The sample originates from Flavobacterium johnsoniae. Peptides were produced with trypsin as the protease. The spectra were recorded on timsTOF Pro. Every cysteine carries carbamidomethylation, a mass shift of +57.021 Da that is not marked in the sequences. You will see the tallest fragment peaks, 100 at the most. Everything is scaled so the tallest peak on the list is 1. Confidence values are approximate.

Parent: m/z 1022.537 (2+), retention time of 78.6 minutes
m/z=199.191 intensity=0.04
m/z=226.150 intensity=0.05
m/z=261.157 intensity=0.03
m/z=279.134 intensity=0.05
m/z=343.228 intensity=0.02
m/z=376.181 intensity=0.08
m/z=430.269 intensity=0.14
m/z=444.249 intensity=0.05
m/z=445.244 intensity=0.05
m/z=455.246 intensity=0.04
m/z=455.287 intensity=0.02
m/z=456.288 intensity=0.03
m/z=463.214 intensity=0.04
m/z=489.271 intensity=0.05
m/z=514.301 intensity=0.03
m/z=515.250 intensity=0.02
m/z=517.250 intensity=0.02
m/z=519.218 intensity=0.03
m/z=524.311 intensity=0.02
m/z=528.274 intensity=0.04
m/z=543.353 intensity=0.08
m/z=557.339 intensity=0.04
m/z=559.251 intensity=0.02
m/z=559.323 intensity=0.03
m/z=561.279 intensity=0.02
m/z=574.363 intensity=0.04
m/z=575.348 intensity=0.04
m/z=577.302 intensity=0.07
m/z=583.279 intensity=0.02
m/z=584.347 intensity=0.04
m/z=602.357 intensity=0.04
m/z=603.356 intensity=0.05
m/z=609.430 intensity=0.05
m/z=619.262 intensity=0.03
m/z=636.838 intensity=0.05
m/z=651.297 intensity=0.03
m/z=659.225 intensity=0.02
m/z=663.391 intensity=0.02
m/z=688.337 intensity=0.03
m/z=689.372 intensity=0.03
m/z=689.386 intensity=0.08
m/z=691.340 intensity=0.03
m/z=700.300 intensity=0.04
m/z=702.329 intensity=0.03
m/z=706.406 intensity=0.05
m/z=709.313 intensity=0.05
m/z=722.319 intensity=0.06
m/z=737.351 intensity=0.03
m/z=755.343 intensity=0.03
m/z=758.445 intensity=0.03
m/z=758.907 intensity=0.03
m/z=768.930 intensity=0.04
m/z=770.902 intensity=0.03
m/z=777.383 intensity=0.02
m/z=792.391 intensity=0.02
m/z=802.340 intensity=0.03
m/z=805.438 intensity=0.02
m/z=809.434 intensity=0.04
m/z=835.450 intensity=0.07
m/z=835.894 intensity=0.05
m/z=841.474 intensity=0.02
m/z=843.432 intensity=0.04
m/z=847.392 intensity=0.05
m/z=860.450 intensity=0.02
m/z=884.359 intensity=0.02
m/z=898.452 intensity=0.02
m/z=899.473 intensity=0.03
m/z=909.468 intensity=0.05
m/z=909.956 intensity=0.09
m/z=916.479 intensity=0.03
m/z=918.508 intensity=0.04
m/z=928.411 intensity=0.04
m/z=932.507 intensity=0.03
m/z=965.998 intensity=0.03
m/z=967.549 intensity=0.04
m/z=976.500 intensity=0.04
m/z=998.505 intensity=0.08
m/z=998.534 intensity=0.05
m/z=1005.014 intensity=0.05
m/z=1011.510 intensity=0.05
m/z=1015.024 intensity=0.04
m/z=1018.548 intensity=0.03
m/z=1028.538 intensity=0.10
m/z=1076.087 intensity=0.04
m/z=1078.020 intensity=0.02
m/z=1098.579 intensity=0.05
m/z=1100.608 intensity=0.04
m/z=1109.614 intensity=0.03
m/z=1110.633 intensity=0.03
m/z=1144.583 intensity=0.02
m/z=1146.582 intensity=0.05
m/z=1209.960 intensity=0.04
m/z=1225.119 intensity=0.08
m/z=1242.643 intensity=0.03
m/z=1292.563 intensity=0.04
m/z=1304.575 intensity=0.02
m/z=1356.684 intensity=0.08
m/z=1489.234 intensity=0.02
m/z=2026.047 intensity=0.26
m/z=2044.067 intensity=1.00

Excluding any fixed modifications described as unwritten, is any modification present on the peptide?
Nope.

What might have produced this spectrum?
1) LIIDFSNGSVYEYISVPK - 0.99

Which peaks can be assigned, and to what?
2044.067 (p); 430.269 (y4); 1028.538 (b10-H2O); 689.386 (b6); 543.353 (y5); 998.505 (y8); 835.450 (y7); 706.406 (y6); 909.468 (y16²⁺); 574.363 (a5); 602.357 (b5); 584.347 (b5-H2O); 843.432 (b8-NH3); 965.998 (y17²⁺); 343.228 (y3); 860.450 (b8); 455.287 (b4)

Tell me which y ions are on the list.
y3, y4, y5, y6, y7, y8, y16 and y17.